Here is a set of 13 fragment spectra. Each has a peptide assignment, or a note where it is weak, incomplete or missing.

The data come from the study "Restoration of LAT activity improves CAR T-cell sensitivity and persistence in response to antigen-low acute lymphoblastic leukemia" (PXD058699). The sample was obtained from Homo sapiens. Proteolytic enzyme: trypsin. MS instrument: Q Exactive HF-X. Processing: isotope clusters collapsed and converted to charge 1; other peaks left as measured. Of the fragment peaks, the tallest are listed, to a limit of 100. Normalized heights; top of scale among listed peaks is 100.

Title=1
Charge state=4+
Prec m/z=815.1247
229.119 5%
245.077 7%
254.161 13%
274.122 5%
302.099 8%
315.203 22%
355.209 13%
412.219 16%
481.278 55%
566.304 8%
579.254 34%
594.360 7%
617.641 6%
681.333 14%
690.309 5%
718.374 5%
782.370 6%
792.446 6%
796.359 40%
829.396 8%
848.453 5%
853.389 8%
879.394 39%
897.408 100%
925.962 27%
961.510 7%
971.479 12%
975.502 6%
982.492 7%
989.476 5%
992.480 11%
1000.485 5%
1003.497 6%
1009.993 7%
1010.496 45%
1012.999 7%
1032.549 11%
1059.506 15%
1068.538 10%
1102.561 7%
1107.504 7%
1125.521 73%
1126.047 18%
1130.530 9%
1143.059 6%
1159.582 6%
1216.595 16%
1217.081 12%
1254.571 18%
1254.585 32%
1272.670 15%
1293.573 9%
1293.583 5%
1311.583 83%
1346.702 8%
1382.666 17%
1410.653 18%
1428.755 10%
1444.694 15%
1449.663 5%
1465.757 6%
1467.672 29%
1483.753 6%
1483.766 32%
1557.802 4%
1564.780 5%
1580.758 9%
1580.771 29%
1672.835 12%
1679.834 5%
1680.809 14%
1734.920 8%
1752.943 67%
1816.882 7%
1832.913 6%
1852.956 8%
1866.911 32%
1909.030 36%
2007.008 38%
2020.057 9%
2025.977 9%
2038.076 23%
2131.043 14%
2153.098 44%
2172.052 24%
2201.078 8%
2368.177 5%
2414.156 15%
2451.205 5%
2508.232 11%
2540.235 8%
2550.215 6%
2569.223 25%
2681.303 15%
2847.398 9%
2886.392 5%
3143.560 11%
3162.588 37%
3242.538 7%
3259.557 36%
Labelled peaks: 690.309 is y6; 971.479 is y9; 1254.585 is y12; 1866.911 is y18; 1012.999 is y20++; 2172.052 is y21; 2368.177 is y23; 274.122 is b2; 2451.205 is y24-H3PO4; 2508.232 is y25-H3PO4; 2886.392 is y28-H3PO4; 1293.583 is b12-H3PO4
Top hit: LC(cam)SQYGT(ph)PVFSAPGHALHPGEPALGEAEER
Reliability: weak, 40%
Close rivals: LC(cam)S(ph)QYGTPVFSAPGHALHPGEPALGEAEER, very weak, 30%; LC(cam)SQY(ph)GTPVFSAPGHALHPGEPALGEAEER, very weak, 20%
The peaks do not settle the modification site.

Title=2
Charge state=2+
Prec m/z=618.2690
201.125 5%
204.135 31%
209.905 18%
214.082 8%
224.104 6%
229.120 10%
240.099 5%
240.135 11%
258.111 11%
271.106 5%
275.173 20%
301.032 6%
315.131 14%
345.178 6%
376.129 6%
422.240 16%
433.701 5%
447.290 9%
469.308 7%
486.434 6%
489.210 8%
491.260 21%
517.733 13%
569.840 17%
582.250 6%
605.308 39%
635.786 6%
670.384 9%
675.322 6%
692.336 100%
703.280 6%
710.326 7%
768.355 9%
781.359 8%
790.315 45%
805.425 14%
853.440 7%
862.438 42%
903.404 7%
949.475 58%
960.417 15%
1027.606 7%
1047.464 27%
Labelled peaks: 204.135 is y2; 275.173 is y3; 422.240 is y4; 703.280 is y6; 790.315 is y7; 903.404 is y8; 960.417 is y9; 1047.464 is y10; 491.260 is y5-H3PO4; 605.308 is y6-H3PO4; 692.336 is y7-H3PO4; 805.425 is y8-H3PO4; 862.438 is y9-H3PO4; 949.475 is y10-H3PO4; 258.111 is b3-H2O; 315.131 is b4-H2O; 201.125 is int LS; 345.178 is int SSGL
Top hit: TSSGLSNS(ph)FAGK
Reliability: very strong, 99%

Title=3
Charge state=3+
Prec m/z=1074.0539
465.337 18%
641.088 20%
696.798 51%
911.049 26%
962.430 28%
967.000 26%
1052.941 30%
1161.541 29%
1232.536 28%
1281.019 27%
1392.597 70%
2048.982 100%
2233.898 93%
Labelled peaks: 962.430 is y7; 1161.541 is y9; 1392.597 is y11; 696.798 is y11++; 1052.941 is y18-H3PO4++; 2233.898 is y19-H3PO4
Top hit: YDWS(ph)GAEES(ph)DDENAVC(cam)AAQNC(cam)QRPC(cam)K
Reliability: weak, 45%
Close rivals: Y(ph)DWSGAEES(ph)DDENAVC(cam)AAQNC(cam)QRPC(cam)K, very weak, 10%
The peaks do not settle the modification site.

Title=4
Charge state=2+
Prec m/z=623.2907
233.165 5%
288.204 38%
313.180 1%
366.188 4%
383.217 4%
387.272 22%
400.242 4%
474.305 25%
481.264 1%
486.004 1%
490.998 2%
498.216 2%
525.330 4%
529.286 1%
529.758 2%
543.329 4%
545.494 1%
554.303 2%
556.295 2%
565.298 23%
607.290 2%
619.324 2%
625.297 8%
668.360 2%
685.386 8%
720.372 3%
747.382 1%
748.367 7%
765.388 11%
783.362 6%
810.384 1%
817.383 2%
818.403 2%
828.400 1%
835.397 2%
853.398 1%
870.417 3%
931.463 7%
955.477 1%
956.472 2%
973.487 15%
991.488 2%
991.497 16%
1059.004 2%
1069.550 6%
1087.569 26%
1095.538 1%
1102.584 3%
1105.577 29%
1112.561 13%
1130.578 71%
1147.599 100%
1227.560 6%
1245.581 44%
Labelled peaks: 498.216 is y3; 783.362 is y5; 619.324 is b5; 748.367 is b6; 400.242 is y3-H3PO4; 529.286 is y4-H3PO4; 685.386 is y5-H3PO4; 817.383 is b7-H3PO4; 973.487 is b8-H3PO4; 233.165 is a2; 720.372 is a6; 1245.581 is parent
Top hit: FISDRES(ph)RR
Reliability: strong, 90%

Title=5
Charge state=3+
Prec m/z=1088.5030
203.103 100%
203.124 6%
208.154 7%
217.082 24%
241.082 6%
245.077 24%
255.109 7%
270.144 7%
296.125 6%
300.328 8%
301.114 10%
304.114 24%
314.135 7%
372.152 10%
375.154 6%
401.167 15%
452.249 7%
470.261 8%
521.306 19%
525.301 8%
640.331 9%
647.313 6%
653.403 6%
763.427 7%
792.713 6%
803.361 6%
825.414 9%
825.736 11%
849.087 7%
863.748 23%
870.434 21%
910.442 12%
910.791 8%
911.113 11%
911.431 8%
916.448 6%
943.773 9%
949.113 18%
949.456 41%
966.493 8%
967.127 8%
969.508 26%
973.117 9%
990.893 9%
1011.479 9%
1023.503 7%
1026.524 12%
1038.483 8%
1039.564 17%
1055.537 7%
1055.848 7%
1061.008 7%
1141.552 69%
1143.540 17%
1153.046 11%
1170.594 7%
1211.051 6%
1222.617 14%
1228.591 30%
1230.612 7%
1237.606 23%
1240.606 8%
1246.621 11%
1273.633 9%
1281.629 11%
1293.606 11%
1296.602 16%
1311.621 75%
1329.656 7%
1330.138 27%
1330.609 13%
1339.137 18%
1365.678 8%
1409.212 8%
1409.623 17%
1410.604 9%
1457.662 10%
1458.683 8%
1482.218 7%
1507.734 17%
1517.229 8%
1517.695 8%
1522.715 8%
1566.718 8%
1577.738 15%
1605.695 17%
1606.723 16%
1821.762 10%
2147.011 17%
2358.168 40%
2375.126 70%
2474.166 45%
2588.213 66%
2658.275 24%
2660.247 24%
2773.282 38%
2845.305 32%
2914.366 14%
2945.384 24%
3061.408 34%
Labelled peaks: 203.103 is y2; 270.144 is b3; 470.261 is b5; 870.434 is b8; 969.508 is b9; 1026.524 is b10; 1141.552 is b11; 1228.591 is b12; 1605.695 is b15; 803.361 is b15++; 1821.762 is b17; 2375.126 is b23; 2474.166 is b24; 1237.606 is b24++; 2660.247 is b26; 1330.609 is b26++; 2845.305 is b28; 3061.408 is b30; 314.135 is y3-H2O; 401.167 is y4-H2O; 1296.602 is y14-H2O; 452.249 is b5-H2O; 1311.621 is b13-H3PO4; 1507.734 is b15-H3PO4; 1143.540 is b22-H2O++; 1281.629 is b26-H3PO4++; 2914.366 is b29-H2O; 1457.662 is b29-H2O++; 1482.218 is b30-H3PO4++; 1522.715 is b30-NH3++; 1055.848 is parent-H3PO4+++; 217.082 is int SE; 245.077 is int ED; 301.114 is int DAN; 304.114 is int SES; 372.152 is int DANA; 375.154 is int ASES; 525.301 is int PVSAAV
Top hit: APTTVEDRVGDST(ph)PVSEKPVSAAVDANASESP
Reliability: strong, 85%

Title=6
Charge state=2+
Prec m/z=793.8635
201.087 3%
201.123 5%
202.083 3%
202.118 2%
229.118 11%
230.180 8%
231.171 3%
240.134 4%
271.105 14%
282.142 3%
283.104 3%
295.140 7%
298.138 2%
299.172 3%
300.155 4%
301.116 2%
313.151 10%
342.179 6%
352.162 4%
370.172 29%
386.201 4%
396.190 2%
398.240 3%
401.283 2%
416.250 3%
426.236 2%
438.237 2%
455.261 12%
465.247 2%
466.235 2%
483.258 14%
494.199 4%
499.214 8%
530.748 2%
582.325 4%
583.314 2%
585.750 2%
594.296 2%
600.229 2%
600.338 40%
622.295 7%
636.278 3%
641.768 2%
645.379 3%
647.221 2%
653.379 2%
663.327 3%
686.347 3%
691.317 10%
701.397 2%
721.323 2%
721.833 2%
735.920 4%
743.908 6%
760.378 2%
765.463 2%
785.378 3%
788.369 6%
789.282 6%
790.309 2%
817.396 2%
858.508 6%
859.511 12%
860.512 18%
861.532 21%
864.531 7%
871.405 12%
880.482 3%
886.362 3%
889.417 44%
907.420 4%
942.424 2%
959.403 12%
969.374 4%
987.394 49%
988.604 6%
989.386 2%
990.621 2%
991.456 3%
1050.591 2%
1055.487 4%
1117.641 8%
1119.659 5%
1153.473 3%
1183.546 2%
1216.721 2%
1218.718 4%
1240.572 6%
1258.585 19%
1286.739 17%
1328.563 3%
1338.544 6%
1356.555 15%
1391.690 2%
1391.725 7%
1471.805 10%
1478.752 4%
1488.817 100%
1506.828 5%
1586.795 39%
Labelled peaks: 231.171 is y2; 416.250 is y4; 600.338 is y6; 647.221 is b6; 987.394 is b10; 494.199 is b10++; 1356.555 is b14; 398.240 is y4-H2O; 582.325 is y6-H2O; 583.314 is y6-NH3; 636.278 is b7-H3PO4; 889.417 is b10-H3PO4; 969.374 is b10-H2O; 1153.473 is b12-H2O; 641.768 is b13-NH3++; 1258.585 is b14-H3PO4; 1338.544 is b14-H2O; 959.403 is a10; 1328.563 is a14; 295.140 is int PSQ-H2O; 299.172 is int QGL; 313.151 is int PSQ; 370.172 is int PSQG; 386.201 is int SQGL; 483.258 is int PSQGL
Top hit: T(ph)PSGSHSGPVPSQGLV
Reliability: weak, 55%
Close rivals: TPSGS(ph)HSGPVPSQGLV, very weak, 15%; TPS(ph)GSHSGPVPSQGLV, very weak, 10%; TPSGSHS(ph)GPVPSQGLV, very weak, 5%
The peaks do not settle the modification site.

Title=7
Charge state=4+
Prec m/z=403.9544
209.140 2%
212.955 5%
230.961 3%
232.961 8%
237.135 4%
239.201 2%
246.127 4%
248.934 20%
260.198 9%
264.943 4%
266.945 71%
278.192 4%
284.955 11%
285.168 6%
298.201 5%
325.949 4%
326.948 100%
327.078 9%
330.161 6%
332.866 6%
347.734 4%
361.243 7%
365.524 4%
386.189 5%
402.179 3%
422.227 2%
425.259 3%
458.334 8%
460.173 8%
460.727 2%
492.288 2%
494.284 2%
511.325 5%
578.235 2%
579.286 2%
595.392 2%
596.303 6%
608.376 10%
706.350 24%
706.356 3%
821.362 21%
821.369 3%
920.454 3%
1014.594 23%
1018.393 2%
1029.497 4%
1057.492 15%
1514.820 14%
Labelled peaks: 260.198 is y2; 458.334 is y4; 595.392 is y5; 298.201 is y5++; 347.734 is y6++; 596.303 is y10++; 285.168 is b2; 422.227 is b3; 460.173 is b7++; 1018.393 is b8; 578.235 is b9++; 246.127 is b4-H3PO4++; 706.350 is b6-H3PO4; 821.362 is b7-H3PO4; 460.727 is b8-H3PO4++; 1057.492 is b9-H3PO4
Top hit: RQHS(ph)SQDVHVVLK
Reliability: strong, 90%
Close rivals: RQHSS(ph)QDVHVVLK, very weak, 10%
The peaks do not settle the modification site.

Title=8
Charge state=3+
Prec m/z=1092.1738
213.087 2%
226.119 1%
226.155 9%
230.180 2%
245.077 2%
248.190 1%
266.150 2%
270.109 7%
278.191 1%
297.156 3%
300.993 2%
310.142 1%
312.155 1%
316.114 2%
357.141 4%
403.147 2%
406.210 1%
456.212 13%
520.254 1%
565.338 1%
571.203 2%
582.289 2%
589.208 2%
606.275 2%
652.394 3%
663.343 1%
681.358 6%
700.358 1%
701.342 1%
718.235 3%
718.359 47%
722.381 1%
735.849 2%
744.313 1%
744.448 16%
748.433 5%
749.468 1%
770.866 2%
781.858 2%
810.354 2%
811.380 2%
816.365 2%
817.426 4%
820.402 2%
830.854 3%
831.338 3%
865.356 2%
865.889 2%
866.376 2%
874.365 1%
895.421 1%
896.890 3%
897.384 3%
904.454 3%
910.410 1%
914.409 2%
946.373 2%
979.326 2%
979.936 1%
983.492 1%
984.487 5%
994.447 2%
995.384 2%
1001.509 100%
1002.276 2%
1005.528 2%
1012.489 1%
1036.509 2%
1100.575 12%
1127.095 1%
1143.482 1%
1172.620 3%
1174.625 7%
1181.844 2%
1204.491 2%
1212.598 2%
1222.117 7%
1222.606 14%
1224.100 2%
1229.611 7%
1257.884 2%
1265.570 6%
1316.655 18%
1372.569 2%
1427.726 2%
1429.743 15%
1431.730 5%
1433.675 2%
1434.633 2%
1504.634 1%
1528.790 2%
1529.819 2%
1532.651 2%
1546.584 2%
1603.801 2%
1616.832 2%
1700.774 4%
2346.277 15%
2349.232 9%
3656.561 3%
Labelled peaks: 406.210 is y4; 520.254 is y5; 718.359 is y7; 817.426 is y8; 904.454 is y9; 1001.509 is y10; 1100.575 is y11; 1229.611 is y12; 1316.655 is y13; 1429.743 is y14; 1528.790 is y15; 456.212 is b5; 681.358 is b7; 1036.509 is b11; 979.936 is b19++; 701.342 is y7-NH3; 983.492 is y10-H2O; 984.487 is y10-NH3; 1212.598 is y12-NH3; 226.119 is b3-H2O; 663.343 is b7-H2O; 1265.570 is b13-H3PO4; 865.356 is b17-NH3++; 213.087 is int PD; 226.155 is int PK; 270.109 is int GPD; 297.156 is int PAQ; 310.142 is int PDP; 357.141 is int SGPD
Top hit: VSGPDPKPGSNC(cam)S(ph)PAQSVLSEVPSVPTNGMAK
Reliability: moderate, 80%
Close rivals: VSGPDPKPGSNC(cam)SPAQS(ph)VLSEVPSVPTNGMAK, very weak, 20%
The peaks do not settle the modification site.

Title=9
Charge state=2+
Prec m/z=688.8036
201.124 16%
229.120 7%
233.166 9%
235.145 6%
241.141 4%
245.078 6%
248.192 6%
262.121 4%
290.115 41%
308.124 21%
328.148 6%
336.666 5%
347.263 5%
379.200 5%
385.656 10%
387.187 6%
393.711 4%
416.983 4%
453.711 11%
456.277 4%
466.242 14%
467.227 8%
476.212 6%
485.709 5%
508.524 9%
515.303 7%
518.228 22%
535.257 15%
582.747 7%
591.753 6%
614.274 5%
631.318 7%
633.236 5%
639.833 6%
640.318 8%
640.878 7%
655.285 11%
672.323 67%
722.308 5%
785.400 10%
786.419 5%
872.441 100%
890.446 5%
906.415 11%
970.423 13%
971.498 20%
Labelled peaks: 466.242 is y4; 633.236 is y5; 385.656 is y6++; 970.423 is y8; 485.709 is y8++; 308.124 is b3; 535.257 is y5-H3PO4; 672.323 is y6-H3PO4; 336.666 is y6-H3PO4++; 785.400 is y7-H3PO4; 872.441 is y8-H3PO4; 971.498 is y9-H3PO4; 290.115 is b3-H2O; 476.212 is b5-H2O; 201.124 is int SI
Top hit: GSYVSIHS(ph)SGFR
Reliability: very strong, 98%

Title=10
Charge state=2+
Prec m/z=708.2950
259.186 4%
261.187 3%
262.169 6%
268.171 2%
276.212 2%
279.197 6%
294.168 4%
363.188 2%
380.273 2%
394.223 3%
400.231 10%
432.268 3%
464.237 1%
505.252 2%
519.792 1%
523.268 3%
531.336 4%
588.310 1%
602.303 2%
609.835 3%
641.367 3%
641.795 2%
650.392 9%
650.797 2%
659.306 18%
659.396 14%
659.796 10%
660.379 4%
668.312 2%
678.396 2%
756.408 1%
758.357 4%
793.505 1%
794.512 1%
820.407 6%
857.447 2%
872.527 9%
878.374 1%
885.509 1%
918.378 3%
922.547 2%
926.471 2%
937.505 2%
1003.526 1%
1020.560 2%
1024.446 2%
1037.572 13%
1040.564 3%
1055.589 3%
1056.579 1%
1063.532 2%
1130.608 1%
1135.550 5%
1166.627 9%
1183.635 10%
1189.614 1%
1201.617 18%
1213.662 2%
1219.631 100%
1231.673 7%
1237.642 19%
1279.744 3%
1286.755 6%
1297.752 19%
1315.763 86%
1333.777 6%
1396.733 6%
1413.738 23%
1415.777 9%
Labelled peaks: 400.231 is y3; 294.168 is b2; 756.408 is y7-H3PO4; 857.447 is y8-H3PO4; 1024.446 is y9-H3PO4; 363.188 is b3-H3PO4; 464.237 is b4-H3PO4; 918.378 is b8-H3PO4; 659.306 is parent-H3PO4++
Top hit: RHS(ph)TSSLS(ph)PQR
Reliability: moderate, 70%
Close rivals: RHS(ph)TSS(ph)LSPQR, very weak, 10%; RHS(ph)TS(ph)SLSPQR, very weak, 5%
The peaks do not settle the modification site.

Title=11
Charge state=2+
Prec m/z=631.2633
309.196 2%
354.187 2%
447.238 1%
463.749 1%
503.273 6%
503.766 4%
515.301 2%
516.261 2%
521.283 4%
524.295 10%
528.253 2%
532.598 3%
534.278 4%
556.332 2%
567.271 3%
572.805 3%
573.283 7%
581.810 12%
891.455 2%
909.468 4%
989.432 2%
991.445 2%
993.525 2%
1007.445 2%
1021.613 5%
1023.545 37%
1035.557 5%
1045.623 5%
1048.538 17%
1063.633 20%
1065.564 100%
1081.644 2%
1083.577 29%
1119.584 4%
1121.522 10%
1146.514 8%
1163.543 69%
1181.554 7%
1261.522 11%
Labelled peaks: 556.332 is y4; 1007.445 is y9-H3PO4; 354.187 is b4-H3PO4; 989.432 is b9-H3PO4; 1261.522 is parent
Top hit: RGAS(ph)SS(ph)PQRR
Reliability: weak, 45%
Close rivals: RGASS(ph)S(ph)PQRR, very weak, 25%; RGAS(ph)S(ph)SPQRR, very weak, 15%
The peaks do not settle the modification site.

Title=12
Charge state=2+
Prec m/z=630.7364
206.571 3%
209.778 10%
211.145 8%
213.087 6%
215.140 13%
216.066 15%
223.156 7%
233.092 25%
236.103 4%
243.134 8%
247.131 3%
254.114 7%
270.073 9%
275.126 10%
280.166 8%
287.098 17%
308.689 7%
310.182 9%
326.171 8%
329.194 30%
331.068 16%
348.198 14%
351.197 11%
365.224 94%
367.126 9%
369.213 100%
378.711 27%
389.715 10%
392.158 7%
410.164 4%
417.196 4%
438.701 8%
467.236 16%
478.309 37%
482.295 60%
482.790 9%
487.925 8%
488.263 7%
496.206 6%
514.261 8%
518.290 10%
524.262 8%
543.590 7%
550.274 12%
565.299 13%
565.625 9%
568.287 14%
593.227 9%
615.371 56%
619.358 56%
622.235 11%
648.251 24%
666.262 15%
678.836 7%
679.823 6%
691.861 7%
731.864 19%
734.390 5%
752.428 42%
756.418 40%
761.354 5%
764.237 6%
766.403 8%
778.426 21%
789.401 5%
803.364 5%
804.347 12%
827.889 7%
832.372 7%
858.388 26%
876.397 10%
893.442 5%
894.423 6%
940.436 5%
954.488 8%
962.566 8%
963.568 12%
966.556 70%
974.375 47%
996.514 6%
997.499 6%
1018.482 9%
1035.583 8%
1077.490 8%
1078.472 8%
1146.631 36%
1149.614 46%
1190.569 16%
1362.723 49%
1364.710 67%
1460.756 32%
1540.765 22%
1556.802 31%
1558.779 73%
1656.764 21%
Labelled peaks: 329.194 is y3; 764.237 is y6; 974.375 is y8; 287.098 is b3; 666.262 is y6-H3PO4; 876.397 is y8-H3PO4; 438.701 is y8-H3PO4++; 496.206 is y9-H3PO4++; 593.227 is y10-H2O++; 270.073 is b3-NH3; 367.126 is b4-NH3; 622.235 is parent-NH3++
Top hit: GNDPLT(ph)SS(ph)PGR
Reliability: weak, 50%
Close rivals: GNDPLTS(ph)S(ph)PGR, very weak, 30%; GNDPLT(ph)S(ph)SPGR, very weak, 10%
The peaks do not settle the modification site.

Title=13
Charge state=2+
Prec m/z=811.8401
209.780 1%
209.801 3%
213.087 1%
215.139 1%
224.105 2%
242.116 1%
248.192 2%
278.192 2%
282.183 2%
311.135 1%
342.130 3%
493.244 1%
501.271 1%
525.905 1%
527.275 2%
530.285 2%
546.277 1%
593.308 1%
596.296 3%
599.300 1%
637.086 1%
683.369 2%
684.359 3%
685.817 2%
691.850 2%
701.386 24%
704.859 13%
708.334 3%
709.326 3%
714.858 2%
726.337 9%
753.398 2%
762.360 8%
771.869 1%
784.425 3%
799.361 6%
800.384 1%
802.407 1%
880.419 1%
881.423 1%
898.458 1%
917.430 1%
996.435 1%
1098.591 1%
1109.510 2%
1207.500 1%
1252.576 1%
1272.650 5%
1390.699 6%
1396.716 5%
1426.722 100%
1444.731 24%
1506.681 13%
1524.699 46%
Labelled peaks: 799.361 is y6; 1207.500 is y9; 242.116 is b3; 701.386 is y6-H3PO4; 996.435 is y8-H3PO4; 1109.510 is y9-H3PO4; 685.817 is y12-H3PO4++; 224.105 is b3-H2O; 311.135 is b4-H2O; 726.337 is b8-H3PO4; 880.419 is b10-H3PO4
Top hit: GPSSSLNT(ph)PGS(ph)FRR
Reliability: strong, 85%